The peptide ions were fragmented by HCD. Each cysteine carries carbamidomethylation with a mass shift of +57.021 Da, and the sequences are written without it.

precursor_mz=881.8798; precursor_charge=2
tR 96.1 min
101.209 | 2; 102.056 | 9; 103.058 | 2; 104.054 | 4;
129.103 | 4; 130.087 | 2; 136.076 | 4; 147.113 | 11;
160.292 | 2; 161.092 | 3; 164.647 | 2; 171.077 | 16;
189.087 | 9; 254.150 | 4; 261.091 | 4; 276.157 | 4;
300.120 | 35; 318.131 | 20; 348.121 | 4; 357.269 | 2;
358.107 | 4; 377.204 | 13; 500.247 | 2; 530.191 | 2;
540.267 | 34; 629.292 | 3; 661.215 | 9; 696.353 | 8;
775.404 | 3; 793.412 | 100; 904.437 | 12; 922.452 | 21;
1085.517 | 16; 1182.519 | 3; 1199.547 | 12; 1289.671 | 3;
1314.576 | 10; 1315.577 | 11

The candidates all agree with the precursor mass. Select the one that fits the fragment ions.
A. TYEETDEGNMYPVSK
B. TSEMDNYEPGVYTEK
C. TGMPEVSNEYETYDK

The peptide is TSEMDNYEPGVYTEK (B).

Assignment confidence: 99%
Marked peaks: 102.056 imm E, 103.058 imm E isotope, 104.054 imm M, 129.103 y1-H2O, 130.087 y1-NH3, 136.076 imm Y, 147.113 y1, 161.092 a2, 171.077 b2-H2O, 189.087 b2, 254.150 int(PGV), 261.091 int(EM), 276.157 y2, 300.120 b3-H2O, 318.131 b3, 348.121 int(SEM), 377.204 y3, 540.267 y4, 661.215 b6-NH3, 696.353 y6, 775.404 y7-H2O, 793.412 y7, 904.437 y8-H2O, 922.452 y8, 1085.517 y9, 1314.576 y11, 1315.577 y11 isotope